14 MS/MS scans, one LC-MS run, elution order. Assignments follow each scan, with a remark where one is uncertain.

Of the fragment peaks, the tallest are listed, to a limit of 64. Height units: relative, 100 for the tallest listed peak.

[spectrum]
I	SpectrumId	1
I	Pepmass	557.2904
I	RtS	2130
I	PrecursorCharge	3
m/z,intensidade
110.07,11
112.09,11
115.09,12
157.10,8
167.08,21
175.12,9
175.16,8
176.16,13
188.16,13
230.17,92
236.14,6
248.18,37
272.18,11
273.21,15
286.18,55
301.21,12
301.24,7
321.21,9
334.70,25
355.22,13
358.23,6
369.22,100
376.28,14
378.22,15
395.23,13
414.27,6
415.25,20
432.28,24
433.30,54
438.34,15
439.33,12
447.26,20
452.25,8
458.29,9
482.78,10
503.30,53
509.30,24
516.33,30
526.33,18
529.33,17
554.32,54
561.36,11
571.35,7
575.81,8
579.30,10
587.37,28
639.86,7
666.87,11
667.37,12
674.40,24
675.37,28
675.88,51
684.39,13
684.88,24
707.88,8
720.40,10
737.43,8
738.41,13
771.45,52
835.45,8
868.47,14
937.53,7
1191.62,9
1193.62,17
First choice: (tmt)-AGGRPS(ph)PSAM(ox)GK(tmt)
Estimated confidence: 0.98
Error: +4.1 ppm | Protein match: La-related protein 4B (LARP4B, Q92615) | Location: 713-724 | Precursor neutral mass: 1668.849 Da
Marked peaks:
Imm-R-NH3	112.09
whole tag	230.17
a_1	273.21
b_4^2	286.18
b_1	301.21
b_5^2	334.70
b_2	358.23
b_6-H3PO4^2	369.22
y_1	376.28
b_3	415.25
y_2	433.30
y_3-CH4SO	516.33
b_4-NH3	554.32
b_4	571.35
y_4-CH4SO	587.37
y_5-CH4SO	674.40
b_6-H3PO4	737.43
y_6-CH4SO	771.45
y_6	835.45

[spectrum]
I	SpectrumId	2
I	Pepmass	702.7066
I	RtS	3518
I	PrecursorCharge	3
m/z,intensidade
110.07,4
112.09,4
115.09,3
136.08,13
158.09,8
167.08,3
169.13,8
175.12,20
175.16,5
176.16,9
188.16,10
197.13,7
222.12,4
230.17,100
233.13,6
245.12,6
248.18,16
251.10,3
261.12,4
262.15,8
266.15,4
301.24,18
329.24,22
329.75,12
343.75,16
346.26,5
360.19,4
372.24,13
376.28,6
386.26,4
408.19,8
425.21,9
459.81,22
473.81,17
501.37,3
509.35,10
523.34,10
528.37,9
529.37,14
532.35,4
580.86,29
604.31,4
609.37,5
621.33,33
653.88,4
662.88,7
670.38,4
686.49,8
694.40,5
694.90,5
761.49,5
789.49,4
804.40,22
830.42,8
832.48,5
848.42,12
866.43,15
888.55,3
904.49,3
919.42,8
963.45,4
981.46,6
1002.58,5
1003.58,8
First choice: (tmt)-VK(tmt)PYVN(deam)GT(ph)SPVYSR
Estimated confidence: 0.90
Error: +0.7 ppm | Protein match: Inhibitor of Bruton tyrosine kinase (IBTK, Q9P2D0) | Location: 1061-1074 | Precursor neutral mass: 2105.098 Da
Marked peaks:
Imm-R-NH3	112.09
Imm-Y	136.08
y_1-NH3	158.09
y_1	175.12
whole tag	230.17
y_2-NH3	245.12
y_2	262.15
a_1	301.24
b_1	329.24
b_2^2	343.75
int. PYV	360.19
y_3-NH3	408.19
y_3	425.21
b_4^2	473.81
b_5^2	523.34
b_6^2	580.86
y_5-NH3	604.31
b_7^2	609.37
y_5	621.33
b_2	686.49
b_9-H3PO4^2	694.40
b_9-H3PO4^2+i	694.90
y_8-H3PO4	848.42
y_9-H3PO4	963.45

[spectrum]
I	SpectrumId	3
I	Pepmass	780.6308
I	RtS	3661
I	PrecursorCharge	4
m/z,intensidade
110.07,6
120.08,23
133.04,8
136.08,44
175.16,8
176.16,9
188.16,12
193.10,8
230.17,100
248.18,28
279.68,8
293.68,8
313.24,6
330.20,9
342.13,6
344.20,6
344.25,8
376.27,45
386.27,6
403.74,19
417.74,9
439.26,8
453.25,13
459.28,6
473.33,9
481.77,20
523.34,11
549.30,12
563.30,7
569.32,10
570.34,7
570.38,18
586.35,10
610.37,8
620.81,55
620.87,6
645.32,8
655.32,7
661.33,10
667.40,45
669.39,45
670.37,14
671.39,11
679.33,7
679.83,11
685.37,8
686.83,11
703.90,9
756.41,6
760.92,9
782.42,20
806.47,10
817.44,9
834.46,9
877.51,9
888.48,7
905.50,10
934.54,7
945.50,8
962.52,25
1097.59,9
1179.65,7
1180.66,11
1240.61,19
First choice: (tmt)-RAETFAGYDC(cam)TNS(ph)PTK(tmt)N(deam)GSFK(tmt)
Estimated confidence: 0.90
Error: -3.2 ppm | Protein match: Rho guanine nucleotide exchange factor 18 (ARHGEF18, Q6ZSZ5) | Location: 909-929 | Precursor neutral mass: 3118.494 Da
Marked peaks:
Imm-F	120.08
Imm-C(cam)	133.04
Imm-Y	136.08
whole tag	230.17
b_3^2	293.68
b_4^2	344.20
y_1	376.27
b_1	386.27
b_5^2	417.74
b_6^2	453.25
b_7^2	481.77
y_2	523.34
b_8^2	563.30
b_3-NH3	569.32
y_6^2	570.34
b_3	586.35
y_3	610.37
b_9^2	620.81
y_7^2	620.87
y_4	667.40
y_8^2	669.39
b_4-NH3	670.37
int. PTK(tmt)N(deam)	671.39
y_9-H3PO4^2	703.90
y_10-H3PO4^2	760.92
y_5	782.42
a_5	806.47
b_5-NH3	817.44
b_5	834.46
a_6	877.51
b_6-NH3	888.48
b_6	905.50
b_7-NH3	945.50
b_7	962.52
b_9	1240.61

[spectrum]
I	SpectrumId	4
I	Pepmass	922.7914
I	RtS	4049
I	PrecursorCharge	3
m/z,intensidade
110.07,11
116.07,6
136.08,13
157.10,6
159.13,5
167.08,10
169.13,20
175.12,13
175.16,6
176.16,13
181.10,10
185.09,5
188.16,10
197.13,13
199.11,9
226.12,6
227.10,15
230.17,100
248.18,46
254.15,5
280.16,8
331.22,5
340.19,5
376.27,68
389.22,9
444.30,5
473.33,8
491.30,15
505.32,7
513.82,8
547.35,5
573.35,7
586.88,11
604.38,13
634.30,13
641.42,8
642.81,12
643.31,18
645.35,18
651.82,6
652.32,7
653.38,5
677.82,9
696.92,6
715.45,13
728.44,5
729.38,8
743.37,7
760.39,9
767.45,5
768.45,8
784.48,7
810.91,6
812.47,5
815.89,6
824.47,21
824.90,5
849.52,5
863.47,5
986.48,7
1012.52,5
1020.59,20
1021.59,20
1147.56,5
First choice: (tmt)-GRSDRGSGQGDS(ph)LYPVGYLDK(tmt) as its M+1 isotope
Estimated confidence: 0.40
Alternative assignments: (tmt)-GRSDRGSGQ(deam)GDS(ph)LYPVGYLDK(tmt) - 0.25; (tmt)-GRSDRGS(ph)GQGDSLYPVGYLDK(tmt) as its M+1 isotope - 0.15; (tmt)-GRSDRGSGQGDSLY(ph)PVGYLDK(tmt) as its M+1 isotope - 0.05
Protein match: ER membrane protein complex subunit 4 (EMC4, Q5J8M3) | Location: 30-50 | Precursor neutral mass: 2765.352 Da (M+1 peak)
Marked peaks for the first candidate:
Imm-Y	136.08
whole tag	230.17
int. PVG	254.15
y_1	376.27
y_2	491.30
y_3	604.38
b_11-H2O^2	642.81
b_11-NH3^2	643.31
b_4	645.35
b_11^2	651.82
b_11^2+i	652.32
y_4	767.45
y_4+i	768.45
y_5	824.47
y_7	1020.59
y_7+i	1021.59

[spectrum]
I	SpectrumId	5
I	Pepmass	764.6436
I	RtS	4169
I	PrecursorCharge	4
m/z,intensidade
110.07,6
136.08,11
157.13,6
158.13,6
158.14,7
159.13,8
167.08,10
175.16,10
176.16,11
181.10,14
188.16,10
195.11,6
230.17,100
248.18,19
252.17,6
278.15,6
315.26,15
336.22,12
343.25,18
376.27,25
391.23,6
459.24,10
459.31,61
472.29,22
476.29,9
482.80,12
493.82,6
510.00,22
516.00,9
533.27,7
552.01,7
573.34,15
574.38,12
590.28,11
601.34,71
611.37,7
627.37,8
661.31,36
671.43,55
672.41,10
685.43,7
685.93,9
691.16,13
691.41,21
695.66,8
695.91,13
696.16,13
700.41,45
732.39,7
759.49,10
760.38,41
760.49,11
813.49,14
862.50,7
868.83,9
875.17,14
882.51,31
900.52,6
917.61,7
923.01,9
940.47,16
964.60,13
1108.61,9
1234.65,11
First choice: (tmt)-IEEVLSPEGS(ph)PS(ph)K(tmt)S(ph)PSK(tmt)K(tmt)
Estimated confidence: 0.45
Alternative assignments: (tmt)-IEEVLS(ph)PEGS(ph)PSK(tmt)S(ph)PSK(tmt)K(tmt) - 0.40; (tmt)-IEEVLS(ph)PEGSPS(ph)K(tmt)S(ph)PSK(tmt)K(tmt) - 0.10
Protein match: Gamma-adducin (ADD3, Q9UEY8) | Location: 668-685 | Precursor neutral mass: 3054.545 Da
Marked peaks for the first candidate:
whole tag	230.17
a_1	315.26
b_1	343.25
y_1	376.27
y_4^2	459.31
b_2	472.29
y_5-H3PO4^2	493.82
a_3	573.34
b_3	601.34
a_4	672.41
b_4	700.41
precursor-NH3^4	760.38
b_5	813.49
b_6-H2O	882.51
b_6	900.52
y_4	917.61
b_8-H2O	1108.61

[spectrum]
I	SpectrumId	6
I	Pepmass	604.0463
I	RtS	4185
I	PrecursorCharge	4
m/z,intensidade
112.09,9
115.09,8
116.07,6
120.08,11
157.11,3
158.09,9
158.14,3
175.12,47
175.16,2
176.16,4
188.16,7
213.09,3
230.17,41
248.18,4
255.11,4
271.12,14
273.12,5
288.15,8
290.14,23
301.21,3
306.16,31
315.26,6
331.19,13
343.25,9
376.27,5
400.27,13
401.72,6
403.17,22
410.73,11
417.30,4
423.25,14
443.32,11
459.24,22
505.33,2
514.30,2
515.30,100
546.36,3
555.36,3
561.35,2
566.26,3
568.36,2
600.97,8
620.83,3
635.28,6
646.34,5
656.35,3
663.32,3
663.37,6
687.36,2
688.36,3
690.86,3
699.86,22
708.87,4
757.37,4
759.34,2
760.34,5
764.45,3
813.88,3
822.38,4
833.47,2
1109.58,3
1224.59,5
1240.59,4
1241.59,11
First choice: (tmt)-LGDMRNSATFK(tmt)S(ph)FEDR as its M+1 isotope
Estimated confidence: 0.75
Alternative assignments: (tmt)-LGDMRN(deam)S(ph)ATFK(tmt)SFEDR - 0.10; (tmt)-LGDMRNSAT(ph)FK(tmt)SFEDR as its M+1 isotope - 0.10
Protein match: Tumor protein D54 (TPD52L2, O43399) | Location: 155-170 | Precursor neutral mass: 2412.156 Da (M+1 peak)
Marked peaks for the first candidate:
Imm-R-NH3	112.09
Imm-F	120.08
y_1-H2O	157.11
y_1-NH3	158.09
y_1	175.12
whole tag	230.17
y_2-NH3	273.12
int. MR	288.15
y_2	290.14
a_1	315.26
b_1	343.25
b_2	400.27
b_5^2	401.72
int. DMR	403.17
int. FK(tmt)	505.33
b_3	515.30
y_4	566.26
y_8-H3PO4^2	620.83
y_5-H3PO4	635.28
b_4	646.34
y_9-H3PO4^2	656.35
y_10-H3PO4^2	699.86

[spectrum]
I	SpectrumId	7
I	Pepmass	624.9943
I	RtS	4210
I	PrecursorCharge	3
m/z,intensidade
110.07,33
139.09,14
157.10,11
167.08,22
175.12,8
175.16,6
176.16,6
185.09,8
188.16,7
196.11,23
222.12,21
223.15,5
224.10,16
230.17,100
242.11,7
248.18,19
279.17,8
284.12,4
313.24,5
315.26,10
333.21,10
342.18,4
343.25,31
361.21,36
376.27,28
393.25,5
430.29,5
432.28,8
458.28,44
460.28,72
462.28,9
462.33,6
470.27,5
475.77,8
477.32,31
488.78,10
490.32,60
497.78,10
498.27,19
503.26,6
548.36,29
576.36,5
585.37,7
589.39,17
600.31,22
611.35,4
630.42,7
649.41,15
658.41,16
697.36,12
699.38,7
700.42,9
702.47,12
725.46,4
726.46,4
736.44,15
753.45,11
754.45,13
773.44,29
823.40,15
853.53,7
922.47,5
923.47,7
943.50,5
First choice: (tmt)-MVPPVVVGS(ph)PPGSPSR as its M+1 isotope
Estimated confidence: 0.99
Protein match: Beta/gamma crystallin domain-containing protein 2 (CRYBG2, Q8N1P7) | Location: 216-231 | Precursor neutral mass: 1871.961 Da (M+1 peak)
Marked peaks:
y_1	175.12
int. PGS-H2O	224.10
whole tag	230.17
int. PGS	242.11
a_1	333.21
y_3-NH3	342.18
b_1	361.21
int. VPPV	393.25
a_2	432.28
b_2	460.28
y_5	503.26
y_6	600.31
y_7	697.36
a_5	725.46
a_5+i	726.46
b_5	753.45
b_5+i	754.45
y_9-H3PO4	823.40
y_10-H3PO4	922.47
y_10-H3PO4+i	923.47

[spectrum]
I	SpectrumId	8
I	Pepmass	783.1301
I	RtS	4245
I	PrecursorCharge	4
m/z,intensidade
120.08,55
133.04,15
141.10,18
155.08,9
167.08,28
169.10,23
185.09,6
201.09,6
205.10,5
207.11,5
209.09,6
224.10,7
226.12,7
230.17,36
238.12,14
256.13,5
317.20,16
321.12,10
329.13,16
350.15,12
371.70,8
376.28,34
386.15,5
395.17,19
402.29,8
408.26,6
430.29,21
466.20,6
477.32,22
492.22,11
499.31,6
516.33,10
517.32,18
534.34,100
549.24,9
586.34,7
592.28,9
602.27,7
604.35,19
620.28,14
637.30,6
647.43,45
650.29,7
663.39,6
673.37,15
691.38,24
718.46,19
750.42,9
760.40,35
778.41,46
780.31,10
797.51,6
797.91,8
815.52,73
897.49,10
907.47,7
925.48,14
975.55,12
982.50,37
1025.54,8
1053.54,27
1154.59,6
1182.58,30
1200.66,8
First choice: (tmt)-SISSSSFGAEPSAPGGGGS(ph)PGAC(cam)PALGTK(tmt)
Estimated confidence: 0.90
Alternative assignments: (tmt)-SISSSSFGAEPS(ph)APGGGGSPGAC(cam)PALGTK(tmt) - 0.10
Error: +0.7 ppm | Protein match: Reticulon-3 (RTN3, O95197) | Location: 12-40 | Precursor neutral mass: 3128.491 Da
Marked peaks for the first candidate:
Imm-F	120.08
Imm-C(cam)	133.04
int. AP-CO	141.10
int. PG	155.08
int. PS-H2O	167.08
int. AP	169.10
int. PS	185.09
int. AE	201.09
int. FG	205.10
int. APG	226.12
whole tag	230.17
int. PSA-H2O	238.12
int. PSA	256.13
b_1	317.20
int. AC(cam)P	329.13
y_1	376.28
int. PGAC(cam)	386.15
a_2	402.29
y_6^2	408.26
b_2	430.29
y_2	477.32
b_3-H2O	499.31
y_3-H2O	516.33
b_3	517.32
y_3	534.34
b_4-H2O	586.34
b_4	604.35
y_4	647.43
a_5	663.39
b_5-H2O	673.37
b_5	691.38
y_5	718.46
a_6	750.42
b_6-H2O	760.40
b_6	778.41
y_6-H2O	797.51
y_16-H3PO4^2	797.91
y_6	815.52
a_7	897.49
b_7-H2O	907.47
b_7	925.48
y_7	975.55
b_8	982.50
a_9	1025.54
b_9	1053.54
a_10	1154.59
b_10	1182.58
y_10	1200.66

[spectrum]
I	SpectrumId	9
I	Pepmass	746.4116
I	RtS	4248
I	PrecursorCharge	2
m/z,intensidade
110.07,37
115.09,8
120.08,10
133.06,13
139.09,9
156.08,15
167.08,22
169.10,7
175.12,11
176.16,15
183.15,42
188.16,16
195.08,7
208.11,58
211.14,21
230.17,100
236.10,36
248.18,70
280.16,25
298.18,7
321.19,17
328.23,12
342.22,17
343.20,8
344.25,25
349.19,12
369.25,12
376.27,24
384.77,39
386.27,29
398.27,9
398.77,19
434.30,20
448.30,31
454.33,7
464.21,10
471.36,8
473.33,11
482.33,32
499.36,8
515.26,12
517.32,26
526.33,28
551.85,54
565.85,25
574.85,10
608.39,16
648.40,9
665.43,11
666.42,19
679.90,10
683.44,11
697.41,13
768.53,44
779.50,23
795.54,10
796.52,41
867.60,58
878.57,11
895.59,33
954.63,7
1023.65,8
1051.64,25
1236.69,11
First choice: (tmt)-RIPSIVSS(ph)PLN
Estimated confidence: 0.90
Alternative assignments: (tmt)-RIPSIVS(ph)SPLN - 0.10
Error: +1.7 ppm | Protein match: Nuclear pore complex protein Nup153 (NUP153, P49790) | Location: 327-337 | Precursor neutral mass: 1490.809 Da
Marked peaks for the first candidate:
y_1	133.06
whole tag	230.17
int. IPS-H2O	280.16
int. IPS	298.18
y_3	343.20
b_1	386.27
b_5^2	398.77
b_6^2	448.30
a_2	471.36
b_2-NH3	482.33
b_2	499.36
b_8-H3PO4^2	526.33
b_9-H3PO4^2	574.85
b_4-H2O	665.43
b_4-NH3	666.42
b_4	683.44
a_5	768.53
b_5-NH3	779.50
b_5	796.52
a_6	867.60
b_6-NH3	878.57
b_6	895.59
b_8-H3PO4	1051.64

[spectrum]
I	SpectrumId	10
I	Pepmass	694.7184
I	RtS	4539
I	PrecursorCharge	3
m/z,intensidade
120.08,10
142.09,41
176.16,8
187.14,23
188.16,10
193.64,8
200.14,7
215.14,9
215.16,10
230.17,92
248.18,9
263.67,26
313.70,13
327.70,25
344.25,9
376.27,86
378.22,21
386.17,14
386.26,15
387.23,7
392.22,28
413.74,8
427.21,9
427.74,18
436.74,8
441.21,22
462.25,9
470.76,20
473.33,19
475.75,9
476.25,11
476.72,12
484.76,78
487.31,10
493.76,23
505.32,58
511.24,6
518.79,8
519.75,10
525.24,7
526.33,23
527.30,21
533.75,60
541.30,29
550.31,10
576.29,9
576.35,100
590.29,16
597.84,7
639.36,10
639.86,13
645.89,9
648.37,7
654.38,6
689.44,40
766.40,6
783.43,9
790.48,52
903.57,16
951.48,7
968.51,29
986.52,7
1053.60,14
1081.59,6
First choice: (tmt)-RAS(ph)QEANLLTLAQK(tmt) as its M+1 isotope
Estimated confidence: 0.70
Precursor neutral mass: 2081.133 Da (M+1 peak)
Marked peaks:
b_1^2	193.64
whole tag	230.17
b_3-H3PO4^2	263.67
b_4-H3PO4^2	327.70
y_1	376.27
b_5-H3PO4^2	392.22
b_6-H3PO4^2	427.74
b_5^2	441.21
b_6^2	476.72
b_7-H3PO4^2	484.76
y_2-NH3	487.31
b_7-NH3^2	525.24
b_3-H3PO4	526.33
b_7^2	533.75
b_8-H3PO4^2	541.30
b_8^2	590.29
b_9-H3PO4^2	597.84
b_10-H3PO4^2	648.37
b_4-H3PO4	654.38
b_5-H3PO4	783.43
b_7-H3PO4	968.51
b_8-H3PO4	1081.59

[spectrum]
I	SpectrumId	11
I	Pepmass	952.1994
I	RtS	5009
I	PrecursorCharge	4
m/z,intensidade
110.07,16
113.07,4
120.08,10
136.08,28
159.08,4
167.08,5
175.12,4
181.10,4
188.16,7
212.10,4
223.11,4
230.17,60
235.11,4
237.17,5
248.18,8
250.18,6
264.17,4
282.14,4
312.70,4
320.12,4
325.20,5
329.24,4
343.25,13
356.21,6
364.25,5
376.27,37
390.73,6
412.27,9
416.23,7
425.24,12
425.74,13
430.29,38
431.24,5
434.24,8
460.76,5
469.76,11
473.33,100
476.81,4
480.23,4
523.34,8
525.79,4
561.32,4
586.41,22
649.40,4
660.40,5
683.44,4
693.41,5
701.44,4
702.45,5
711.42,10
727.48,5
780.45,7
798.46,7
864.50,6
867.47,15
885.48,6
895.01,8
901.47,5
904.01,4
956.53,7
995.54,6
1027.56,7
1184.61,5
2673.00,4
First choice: (tmt)-LSPPSSSAASS(ph)YSFSDLNSTRGDADMYDLPK(tmt) as its M+1 isotope
Estimated confidence: 0.15
Alternative assignments: (tmt)-LSPPSSSAASSYS(ph)FSDLNSTRGDADMYDLPK(tmt) as its M+1 isotope - 0.15; (tmt)-LSPPSSSAASSYSFS(ph)DLNSTRGDADMYDLPK(tmt) as its M+1 isotope - 0.15; (tmt)-LSPPSSSAAS(ph)SYSFSDLNSTRGDADMYDLPK(tmt) as its M+1 isotope - 0.15
Precursor neutral mass: 3804.768 Da (M+1 peak)
Marked peaks for the first candidate:
Imm-F	120.08
Imm-Y	136.08
int. SA	159.08
whole tag	230.17
int. SF	235.11
y_2^2	237.17
int. SPP	282.14
b_1	343.25
y_1	376.27
b_2-H2O	412.27
b_2	430.29
y_2	473.33
y_3	586.41
b_5-H2O	693.41
y_4	701.44
y_4+i	702.45
b_5	711.42
b_6-H2O	780.45
b_6	798.46
y_5	864.50
b_7-H2O	867.47
b_7	885.48
b_8	956.53
y_6	995.54
b_9	1027.56

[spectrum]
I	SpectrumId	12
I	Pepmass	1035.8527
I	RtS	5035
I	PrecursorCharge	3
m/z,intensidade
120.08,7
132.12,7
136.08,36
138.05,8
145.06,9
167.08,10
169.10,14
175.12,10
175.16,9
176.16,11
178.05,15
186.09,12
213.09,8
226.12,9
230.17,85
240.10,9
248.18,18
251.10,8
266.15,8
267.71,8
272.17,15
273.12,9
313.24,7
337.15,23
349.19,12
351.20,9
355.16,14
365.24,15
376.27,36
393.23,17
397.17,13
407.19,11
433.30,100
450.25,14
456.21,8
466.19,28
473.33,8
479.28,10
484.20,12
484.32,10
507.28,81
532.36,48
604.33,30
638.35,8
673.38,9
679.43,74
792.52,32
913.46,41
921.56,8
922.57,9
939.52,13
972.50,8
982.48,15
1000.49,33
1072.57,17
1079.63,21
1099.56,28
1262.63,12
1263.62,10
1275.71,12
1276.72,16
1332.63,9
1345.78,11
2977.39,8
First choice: (tmt)-YGGPPPDSVYSGQQPS(ph)VGTEIFVGK(tmt) as its M+1 isotope
Estimated confidence: 0.80
Alternative assignments: (tmt)-YGGPPPDSVYS(ph)GQQPSVGTEIFVGK(tmt) as its M+1 isotope - 0.10
Protein match: Heterogeneous nuclear ribonucleoprotein Q (SYNCRIP, O60506) | Location: 144-168 | Precursor neutral mass: 3104.536 Da (M+1 peak)
Marked peaks for the first candidate:
Imm-F	120.08
Imm-Y	136.08
int. SG	145.06
int. GQ	186.09
int. PD	213.09
int. QP	226.12
whole tag	230.17
int. YS	251.10
int. SGQ	273.12
int. GPPP	349.19
a_1	365.24
y_1	376.27
b_1	393.23
int. PPDS	397.17
int. PPPD	407.19
y_2	433.30
b_2	450.25
a_3	479.28
b_3	507.28
y_3	532.36
b_4	604.33
y_4	679.43
y_5	792.52
b_7	913.46
y_6	921.56
b_8-H2O	982.48
b_8	1000.49
y_8	1079.63
b_9	1099.56

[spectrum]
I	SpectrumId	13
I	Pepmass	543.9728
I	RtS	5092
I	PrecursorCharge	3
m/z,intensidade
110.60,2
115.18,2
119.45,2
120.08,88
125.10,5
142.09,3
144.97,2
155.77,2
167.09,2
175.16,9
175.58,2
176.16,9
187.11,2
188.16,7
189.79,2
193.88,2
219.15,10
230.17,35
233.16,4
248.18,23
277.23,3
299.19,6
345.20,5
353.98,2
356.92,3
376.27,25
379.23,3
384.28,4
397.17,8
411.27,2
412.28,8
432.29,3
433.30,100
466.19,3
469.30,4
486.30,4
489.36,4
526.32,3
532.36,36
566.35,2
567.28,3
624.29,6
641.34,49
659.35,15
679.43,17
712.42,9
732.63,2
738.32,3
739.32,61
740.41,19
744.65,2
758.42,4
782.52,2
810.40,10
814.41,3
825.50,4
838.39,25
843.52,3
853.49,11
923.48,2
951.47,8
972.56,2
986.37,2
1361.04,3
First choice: (tmt)-S(ph)LGGDVLFVGK(tmt)
Estimated confidence: 0.99
Error: +1.3 ppm | Protein match: 5'-3' exoribonuclease 2 (XRN2, Q9H0D6) | Location: 678-688 | Precursor neutral mass: 1628.897 Da
Marked peaks:
Imm-F	120.08
whole tag	230.17
y_1	376.27
b_1	397.17
b_2-H3PO4	412.28
y_2	433.30
b_3-H3PO4	469.30
b_4-H3PO4	526.32
y_3	532.36
b_3	567.28
b_4	624.29
b_5-H3PO4	641.34
y_4	679.43
b_5	739.32
b_6-H3PO4	740.41
a_6	810.40
b_6	838.39
b_7-H3PO4	853.49
a_7	923.48
b_7	951.47

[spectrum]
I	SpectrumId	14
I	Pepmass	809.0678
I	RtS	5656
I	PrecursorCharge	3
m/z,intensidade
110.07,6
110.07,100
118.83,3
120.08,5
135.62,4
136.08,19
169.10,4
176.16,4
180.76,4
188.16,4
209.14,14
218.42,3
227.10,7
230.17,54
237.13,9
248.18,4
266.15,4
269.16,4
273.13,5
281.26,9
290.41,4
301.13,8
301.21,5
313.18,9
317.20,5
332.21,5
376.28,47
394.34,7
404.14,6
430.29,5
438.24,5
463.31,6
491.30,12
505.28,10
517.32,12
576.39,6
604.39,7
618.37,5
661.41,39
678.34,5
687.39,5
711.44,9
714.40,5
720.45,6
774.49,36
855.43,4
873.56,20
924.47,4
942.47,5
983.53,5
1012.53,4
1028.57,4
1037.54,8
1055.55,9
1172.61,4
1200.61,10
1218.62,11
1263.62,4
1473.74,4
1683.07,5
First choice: (tmt)-SLSTS(ph)GES(ph)LYHVLGLDK(tmt) as its M+1 isotope
Estimated confidence: 0.50
Alternative assignments: (tmt)-SLSTS(ph)GESLY(ph)HVLGLDK(tmt) as its M+1 isotope - 0.35; (tmt)-SLSTSGES(ph)LY(ph)HVLGLDK(tmt) as its M+1 isotope - 0.10
Protein match: DnaJ homolog subfamily C member 5 (DNAJC5, Q9H3Z4) | Location: 8-24 | Precursor neutral mass: 2424.182 Da (M+1 peak)
Marked peaks for the first candidate:
Imm-H	110.07
Imm-Y	136.08
int. HV-CO	209.14
whole tag	230.17
int. HV	237.13
int. YH-CO	273.13
int. YH	301.13
b_1	317.20
y_1	376.28
b_2	430.29
y_2	491.30
b_3	517.32
y_3	604.39
b_4	618.37
y_4	661.41
b_5-H3PO4	687.39
y_5	774.49
y_6	873.56

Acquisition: The sample was sourced from Homo sapiens. Sample conditions: strain: KKU-213; material: biliary tract cancer cells; extract: IMAC phosphopeptide enrichment. Protease for the digest: trypsin. Instrument used: Q Exactive.